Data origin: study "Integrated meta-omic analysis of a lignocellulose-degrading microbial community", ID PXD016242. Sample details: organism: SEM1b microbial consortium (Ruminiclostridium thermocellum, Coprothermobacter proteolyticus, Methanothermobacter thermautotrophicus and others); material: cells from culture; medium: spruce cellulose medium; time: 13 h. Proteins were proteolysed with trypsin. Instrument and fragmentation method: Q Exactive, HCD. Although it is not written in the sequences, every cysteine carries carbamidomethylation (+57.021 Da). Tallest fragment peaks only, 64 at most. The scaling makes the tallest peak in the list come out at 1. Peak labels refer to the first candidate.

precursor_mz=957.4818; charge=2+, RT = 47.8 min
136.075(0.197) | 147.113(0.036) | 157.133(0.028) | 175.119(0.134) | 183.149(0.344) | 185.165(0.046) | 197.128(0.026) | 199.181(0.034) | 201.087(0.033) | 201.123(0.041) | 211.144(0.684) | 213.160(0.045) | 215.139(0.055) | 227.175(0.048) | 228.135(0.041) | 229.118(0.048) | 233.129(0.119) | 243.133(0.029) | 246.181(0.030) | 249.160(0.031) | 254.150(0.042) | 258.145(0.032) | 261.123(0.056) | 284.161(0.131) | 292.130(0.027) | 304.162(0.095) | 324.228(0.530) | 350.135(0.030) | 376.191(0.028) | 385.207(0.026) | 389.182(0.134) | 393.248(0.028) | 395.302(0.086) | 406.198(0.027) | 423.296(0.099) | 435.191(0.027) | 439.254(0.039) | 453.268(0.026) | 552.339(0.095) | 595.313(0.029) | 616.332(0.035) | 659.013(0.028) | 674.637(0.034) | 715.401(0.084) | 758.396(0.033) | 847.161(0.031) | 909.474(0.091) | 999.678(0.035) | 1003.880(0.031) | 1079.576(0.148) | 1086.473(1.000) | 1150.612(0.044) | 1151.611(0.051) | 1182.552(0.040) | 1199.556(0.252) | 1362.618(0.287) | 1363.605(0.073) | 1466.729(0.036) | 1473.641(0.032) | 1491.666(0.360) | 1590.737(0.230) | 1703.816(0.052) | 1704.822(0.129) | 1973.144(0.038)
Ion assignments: imm(Y) 136.075 | y1 175.119 | a2 183.149 | LV-CO internal 185.165 | LL-CO internal 199.181 | VE-CO internal 201.123 | b2 211.144 | LV internal 213.160 | LL internal 227.175 | VE internal 229.118 | PY-CO internal 233.129 | PY internal 261.123 | y2 304.162 | b3 324.228 | a4 395.302 | EYL internal 406.198 | b4 423.296 | b5 552.339 | b6 715.401 | y8 1086.473 | y9 1199.556 | y10 1362.618 | y11-H2O 1473.641 | y11 1491.666 | y12 1590.737 | y13 1703.816
Best match: PLLVEYLPYYTEEER - very high
Chemical formula: C90H132N18O28; Monoisotopic mass: 1912.9458 Da; Bond coverage: 8 of 14; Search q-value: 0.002; Measured neutral mass: 1912.949 Da